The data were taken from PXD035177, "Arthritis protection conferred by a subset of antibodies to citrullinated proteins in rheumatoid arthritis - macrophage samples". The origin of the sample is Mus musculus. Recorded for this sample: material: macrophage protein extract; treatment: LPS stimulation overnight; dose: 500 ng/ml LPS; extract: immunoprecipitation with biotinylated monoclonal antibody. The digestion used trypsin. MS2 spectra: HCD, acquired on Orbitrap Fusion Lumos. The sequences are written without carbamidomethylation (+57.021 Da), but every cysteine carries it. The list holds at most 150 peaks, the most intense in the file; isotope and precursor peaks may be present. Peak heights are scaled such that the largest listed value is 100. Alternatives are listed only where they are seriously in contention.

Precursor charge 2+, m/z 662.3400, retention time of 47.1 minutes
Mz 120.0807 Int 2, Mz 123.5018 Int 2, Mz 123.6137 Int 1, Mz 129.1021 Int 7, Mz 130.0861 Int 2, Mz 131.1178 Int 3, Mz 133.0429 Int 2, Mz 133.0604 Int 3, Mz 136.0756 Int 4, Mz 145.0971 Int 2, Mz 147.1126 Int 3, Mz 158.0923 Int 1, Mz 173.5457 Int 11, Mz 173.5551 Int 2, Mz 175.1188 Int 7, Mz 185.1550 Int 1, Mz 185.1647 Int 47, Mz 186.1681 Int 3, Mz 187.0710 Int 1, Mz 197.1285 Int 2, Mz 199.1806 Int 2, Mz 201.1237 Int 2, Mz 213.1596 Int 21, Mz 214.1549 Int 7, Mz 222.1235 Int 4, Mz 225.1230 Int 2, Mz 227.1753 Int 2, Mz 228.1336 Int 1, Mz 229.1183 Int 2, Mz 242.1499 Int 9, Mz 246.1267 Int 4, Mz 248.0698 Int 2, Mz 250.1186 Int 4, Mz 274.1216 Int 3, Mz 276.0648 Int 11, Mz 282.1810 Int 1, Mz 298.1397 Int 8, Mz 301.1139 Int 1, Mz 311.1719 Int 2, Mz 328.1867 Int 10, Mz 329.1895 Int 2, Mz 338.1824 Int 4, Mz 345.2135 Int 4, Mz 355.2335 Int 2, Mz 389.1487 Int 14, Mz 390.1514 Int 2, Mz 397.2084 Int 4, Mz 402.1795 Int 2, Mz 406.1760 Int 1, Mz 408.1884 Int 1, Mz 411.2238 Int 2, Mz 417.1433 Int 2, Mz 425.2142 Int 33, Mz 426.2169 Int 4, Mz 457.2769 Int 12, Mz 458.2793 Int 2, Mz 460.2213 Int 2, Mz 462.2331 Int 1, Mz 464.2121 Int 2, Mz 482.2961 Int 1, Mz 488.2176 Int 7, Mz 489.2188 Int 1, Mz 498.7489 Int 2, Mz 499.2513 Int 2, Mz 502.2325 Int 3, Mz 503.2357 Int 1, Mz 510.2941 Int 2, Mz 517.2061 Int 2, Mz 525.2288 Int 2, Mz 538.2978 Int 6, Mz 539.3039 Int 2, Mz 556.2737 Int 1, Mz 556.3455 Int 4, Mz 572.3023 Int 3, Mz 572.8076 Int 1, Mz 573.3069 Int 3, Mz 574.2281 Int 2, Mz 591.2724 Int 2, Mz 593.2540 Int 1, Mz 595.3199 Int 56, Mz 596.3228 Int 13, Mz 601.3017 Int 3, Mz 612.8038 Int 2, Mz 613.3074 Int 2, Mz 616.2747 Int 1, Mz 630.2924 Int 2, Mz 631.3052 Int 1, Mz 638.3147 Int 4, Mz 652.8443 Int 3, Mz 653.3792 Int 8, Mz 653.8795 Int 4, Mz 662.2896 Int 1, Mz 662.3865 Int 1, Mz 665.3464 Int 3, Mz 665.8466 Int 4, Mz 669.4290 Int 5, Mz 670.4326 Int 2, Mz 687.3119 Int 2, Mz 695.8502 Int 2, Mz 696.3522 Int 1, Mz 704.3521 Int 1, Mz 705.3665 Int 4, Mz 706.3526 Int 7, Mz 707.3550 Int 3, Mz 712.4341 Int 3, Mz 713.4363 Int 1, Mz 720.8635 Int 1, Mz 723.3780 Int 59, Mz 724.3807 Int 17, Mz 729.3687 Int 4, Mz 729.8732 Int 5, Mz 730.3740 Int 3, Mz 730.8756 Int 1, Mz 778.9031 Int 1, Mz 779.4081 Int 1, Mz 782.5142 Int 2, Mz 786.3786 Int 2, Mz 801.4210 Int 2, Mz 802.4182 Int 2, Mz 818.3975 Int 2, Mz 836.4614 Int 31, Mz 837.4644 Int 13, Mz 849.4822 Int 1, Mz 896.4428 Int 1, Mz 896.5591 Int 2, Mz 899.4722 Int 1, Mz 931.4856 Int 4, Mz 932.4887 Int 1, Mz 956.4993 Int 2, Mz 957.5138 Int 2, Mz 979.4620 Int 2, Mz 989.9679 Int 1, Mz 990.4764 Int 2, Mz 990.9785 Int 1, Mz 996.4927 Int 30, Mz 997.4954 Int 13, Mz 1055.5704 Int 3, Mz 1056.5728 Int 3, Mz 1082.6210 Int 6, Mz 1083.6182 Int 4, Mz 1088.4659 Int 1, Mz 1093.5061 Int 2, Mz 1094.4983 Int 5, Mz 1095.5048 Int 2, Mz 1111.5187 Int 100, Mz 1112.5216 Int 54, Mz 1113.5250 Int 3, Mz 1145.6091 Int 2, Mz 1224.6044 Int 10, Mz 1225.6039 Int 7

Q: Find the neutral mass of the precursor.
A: Take the m/z, subtract 1.00728, multiply what remains by 2, and you get 1322.665 Da.

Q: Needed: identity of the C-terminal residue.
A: Arginine, i.e. R.

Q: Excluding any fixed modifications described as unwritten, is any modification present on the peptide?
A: No, none to report.

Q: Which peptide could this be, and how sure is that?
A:
1) VLDCLQGISYR | 99%

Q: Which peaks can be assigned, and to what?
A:
  175.1188 y1+
  338.1824 y2+
  425.2142 y3+
  538.2978 y4+
  595.3199 y5+
  723.3780 y6+
  836.4614 y7+
  996.4927 y8+
  498.7489 y8++
  1111.5187 y9+
  1224.6044 y10+
  612.8038 y10++
  213.1596 b2+
  328.1867 b3+
  488.2176 b4+
  601.3017 b5+
  786.3786 b7+
  899.4722 b8+
  158.0923 y1-NH3+
  408.1884 y3-NH3+
  705.3665 y6-H2O+
  706.3526 y6-NH3+
  979.4620 y8-NH3+
  1093.5061 y9-H2O+
  1094.4983 y9-NH3+
  185.1647 a2+
  460.2213 a4+
  573.3069 a5+
  201.1237 int IS
  214.1549 int LQ-CO
  229.1183 int LD
  242.1499 int LQ
  246.1267 int CL-CO
  248.0698 int DC-CO
  274.1216 int CL
  276.0648 int DC
  389.1487 int LDC
  402.1795 int CLQ
  502.2325 int LDCL
  517.2061 int DCLQ
  133.0429 immonium C(cam)
  136.0756 immonium Y
  186.1681 a2+ M+1
  329.1895 b3+ M+1
  390.1514 int LDC M+1
  426.2169 y3+ M+1
  489.2188 b4+ M+1
  499.2513 y8++ M+1
  503.2357 int LDCL M+1
  539.3039 y4+ M+1
  596.3228 y5+ M+1
  613.3074 y10++ M+1
  707.3550 y6-NH3+ M+1
  724.3807 y6+ M+1
  837.4644 y7+ M+1
  997.4954 y8+ M+1
  1095.5048 y9-NH3+ M+1
  1112.5216 y9+ M+1
  1113.5250 y9+ M+2
  1225.6039 y10+ M+1

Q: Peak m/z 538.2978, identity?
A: m/z 538.2978 is y4+: the last 4 residues (ISYR), charge 1+.

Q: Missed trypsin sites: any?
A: No missed cleavages.

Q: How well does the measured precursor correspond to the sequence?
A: The mass error is +0.1 ppm, as the calculated m/z is 662.3399.